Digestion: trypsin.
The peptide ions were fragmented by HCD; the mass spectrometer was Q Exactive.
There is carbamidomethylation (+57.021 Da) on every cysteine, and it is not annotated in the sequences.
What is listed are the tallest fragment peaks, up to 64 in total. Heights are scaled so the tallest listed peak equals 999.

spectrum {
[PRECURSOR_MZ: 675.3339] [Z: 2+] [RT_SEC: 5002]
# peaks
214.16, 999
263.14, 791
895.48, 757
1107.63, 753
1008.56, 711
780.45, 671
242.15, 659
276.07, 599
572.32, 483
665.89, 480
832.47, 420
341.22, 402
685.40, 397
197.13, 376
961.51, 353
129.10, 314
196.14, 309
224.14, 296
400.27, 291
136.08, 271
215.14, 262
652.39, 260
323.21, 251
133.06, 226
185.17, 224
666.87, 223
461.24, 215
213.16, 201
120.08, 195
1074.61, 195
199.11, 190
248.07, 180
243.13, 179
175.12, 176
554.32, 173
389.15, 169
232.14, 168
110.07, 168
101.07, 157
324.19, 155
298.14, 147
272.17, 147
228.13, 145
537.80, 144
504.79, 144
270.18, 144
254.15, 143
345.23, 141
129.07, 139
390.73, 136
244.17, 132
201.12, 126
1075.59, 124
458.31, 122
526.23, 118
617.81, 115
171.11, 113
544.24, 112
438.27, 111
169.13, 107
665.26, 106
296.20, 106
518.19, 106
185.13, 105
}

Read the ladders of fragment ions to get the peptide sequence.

Taking the precursor at m/z 675.3339 with its charge of 2+, we get a neutral mass of 1348.653 Da.

y ladder from the C-terminus, baseline water + proton = 19.018:
y1 175.12: +156.10 = R
y2 272.17: +97.05 = P
y3 400.27: +128.10 = K
y5 572.32: +172.05 = tentatively D + G, order unknown
y6 685.40: +113.08 = L/I
y7 832.47: +147.07 = F
y8 961.51: +129.04 = E
y9 1074.61: +113.10 = L/I
From the final y ion to the full peptide (MH+): 275.05 = tentatively C(+57.02) + D, order unknown

b series | from N-terminus | start H+ (1.007):
b2 276.07: +275.06 = tentatively C(+57.02) + D, order unknown
b3 389.15: +113.08 = L/I
b4 518.19: +129.04 = E
b5 665.26: +147.07 = F

Putting the steps together: <275.06>LEFL<172.05>KPR. This is not a full sequence. Each L may be isoleucine.

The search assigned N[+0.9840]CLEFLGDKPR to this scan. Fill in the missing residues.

N[+0.9840]C[+57.0215] accounts for the 275.06 gap (calc. 275.058).
GD accounts for the 172.05 gap (calc. 172.048).
Calculated mass 1348.645 Da; observed 1348.653 Da.

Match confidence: 99%
Labelled peaks:
ion	m/z
F immonium	120.08
y1	175.12
a2	248.07
y2	272.17
b2	276.07
b3	389.15
y3	400.27
b4	518.19
y9 2+	537.80
y5	572.32
y10 2+	617.81
b5	665.26
y6	685.40
y7	832.47
y8	961.51
y9	1074.61